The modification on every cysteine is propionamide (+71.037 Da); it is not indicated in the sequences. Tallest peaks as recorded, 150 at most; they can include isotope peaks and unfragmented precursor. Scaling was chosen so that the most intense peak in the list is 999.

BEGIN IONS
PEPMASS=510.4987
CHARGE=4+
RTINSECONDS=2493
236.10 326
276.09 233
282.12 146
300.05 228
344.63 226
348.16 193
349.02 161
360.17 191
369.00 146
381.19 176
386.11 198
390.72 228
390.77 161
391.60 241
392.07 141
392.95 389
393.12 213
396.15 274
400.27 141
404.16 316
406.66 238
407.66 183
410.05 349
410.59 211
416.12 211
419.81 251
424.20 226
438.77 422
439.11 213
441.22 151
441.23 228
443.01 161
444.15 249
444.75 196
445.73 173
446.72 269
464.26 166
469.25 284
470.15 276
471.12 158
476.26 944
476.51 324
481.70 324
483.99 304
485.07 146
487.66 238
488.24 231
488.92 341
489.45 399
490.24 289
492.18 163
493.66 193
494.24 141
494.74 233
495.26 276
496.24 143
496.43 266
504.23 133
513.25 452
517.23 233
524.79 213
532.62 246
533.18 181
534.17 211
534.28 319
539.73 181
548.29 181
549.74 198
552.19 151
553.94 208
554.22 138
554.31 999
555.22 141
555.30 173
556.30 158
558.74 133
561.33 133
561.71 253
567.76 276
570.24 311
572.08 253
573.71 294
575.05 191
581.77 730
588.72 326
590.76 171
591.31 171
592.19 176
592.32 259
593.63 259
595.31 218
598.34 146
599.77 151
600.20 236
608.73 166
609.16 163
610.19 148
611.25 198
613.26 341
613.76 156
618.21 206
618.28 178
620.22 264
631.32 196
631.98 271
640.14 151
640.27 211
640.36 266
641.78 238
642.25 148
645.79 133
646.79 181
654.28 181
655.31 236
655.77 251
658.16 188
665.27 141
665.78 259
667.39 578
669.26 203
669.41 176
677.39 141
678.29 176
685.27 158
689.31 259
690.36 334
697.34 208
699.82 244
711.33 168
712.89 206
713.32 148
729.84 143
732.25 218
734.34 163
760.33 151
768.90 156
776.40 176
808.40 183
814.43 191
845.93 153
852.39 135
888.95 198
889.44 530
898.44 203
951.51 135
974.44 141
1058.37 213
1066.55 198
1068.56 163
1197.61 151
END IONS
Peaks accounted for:
- 441.22: y3+ +EHR
- 554.31: y4+ +L
- 667.39: y5+ +I
- 951.51: y7+ +HF
- 476.26: y7++
- 1066.55: y8+ +D
- 768.90: y12++
- 631.32: y15+++ +PEE
- 618.21: b5+
- 732.25: b6+ +N
- 613.26: b10++
- 424.20: y3-NH3+
- 888.95: y14-H2O++
- 889.44: y14-NH3++
- 600.20: b5-H2O+
- 678.29: b11-NH3++
- 734.34: b12-H2O++
- 555.30: y4+ M+1
- 613.76: b10++ M+1
ID: M[+15.9949]PEEDNKIDHFILEHR - 0.99
PTMs: oxidation on M1 | Chemical formula: C88H135N25O29S | Precursor error: +3.9 ppm | Bond coverage: 10 of 15 | Protein match: FSD1-like protein (FSD1L, Q9BXM9) | Organism: Homo sapiens | Measured neutral mass: 2037.966 Da

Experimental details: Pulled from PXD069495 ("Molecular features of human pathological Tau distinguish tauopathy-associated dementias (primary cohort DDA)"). The biological source of the sample is Homo sapiens. Conditions of this sample: material: cerebral cortex; clinical group: chronic traumatic encephalopathy; extract: sarkosyl-insoluble fraction. Protein cleavage by trypsin. MS used: timsTOF Pro.